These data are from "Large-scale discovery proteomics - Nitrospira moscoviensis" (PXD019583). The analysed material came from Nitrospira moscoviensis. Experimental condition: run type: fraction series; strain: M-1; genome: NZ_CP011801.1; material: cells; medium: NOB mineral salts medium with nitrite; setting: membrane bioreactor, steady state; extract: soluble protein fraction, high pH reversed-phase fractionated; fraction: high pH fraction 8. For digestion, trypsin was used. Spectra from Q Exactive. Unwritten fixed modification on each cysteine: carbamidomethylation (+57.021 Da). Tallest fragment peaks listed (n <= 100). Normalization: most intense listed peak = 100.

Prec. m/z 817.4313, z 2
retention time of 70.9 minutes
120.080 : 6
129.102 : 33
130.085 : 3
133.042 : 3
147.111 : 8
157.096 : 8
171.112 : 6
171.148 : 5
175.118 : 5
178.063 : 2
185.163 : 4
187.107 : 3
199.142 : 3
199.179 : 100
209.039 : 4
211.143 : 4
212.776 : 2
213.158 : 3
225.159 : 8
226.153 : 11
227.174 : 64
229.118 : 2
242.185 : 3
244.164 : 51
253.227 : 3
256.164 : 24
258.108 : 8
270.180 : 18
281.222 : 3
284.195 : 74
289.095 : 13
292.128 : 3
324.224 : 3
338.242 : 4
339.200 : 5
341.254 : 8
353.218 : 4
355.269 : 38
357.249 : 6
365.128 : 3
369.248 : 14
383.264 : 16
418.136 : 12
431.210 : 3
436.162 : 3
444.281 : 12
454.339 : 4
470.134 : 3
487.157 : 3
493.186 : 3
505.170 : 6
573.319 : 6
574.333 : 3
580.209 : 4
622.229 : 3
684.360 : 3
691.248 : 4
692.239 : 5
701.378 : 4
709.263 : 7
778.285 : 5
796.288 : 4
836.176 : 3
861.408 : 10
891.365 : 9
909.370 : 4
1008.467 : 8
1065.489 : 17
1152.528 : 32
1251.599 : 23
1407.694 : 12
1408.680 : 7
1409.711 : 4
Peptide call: LIGVVSGFCQESLPK
Chance of being right: 99%
Competing matches: none found
Modified residues: only the fixed ones | Calculated monoisotopic mass: 1632.8545 Da | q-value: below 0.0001 | Taxon: Nitrospira moscoviensis | Neutral mass: 1632.848 Da
Fragment matches: 120.080 (F immonium), 129.102 (y1-H2O), 130.085 (y1-NH3), 133.042 (C(cam) immonium), 147.111 (y1), 157.096 (internal-GV), 171.112 (internal-IG), 171.148 (internal-VV-CO), 187.107 (internal-VS), 199.142 (internal-VV), 199.179 (a2), 211.143 (internal-LP), 226.153 (y2-H2O), 227.174 (b2), 244.164 (y2), 256.164 (internal-GVV), 258.108 (internal-QE), 270.180 (internal-IGV), 284.195 (b3), 289.095 (internal-CQ), 292.128 (internal-SGF), 355.269 (a4), 357.249 (y3), 365.128 (internal-GFC), 369.248 (internal-IGVV), 383.264 (b4), 418.136 (internal-CQE), 431.210 (y7++), 436.162 (internal-FCQ), 444.281 (y4), 493.186 (internal-GFCQ), 505.170 (internal-CQES), 573.319 (y5), 684.360 (y6-NH3), 701.378 (y6), 861.408 (y7), 1008.467 (y8), 1065.489 (y9), 1152.528 (y10), 1251.599 (y11), 1407.694 (y13)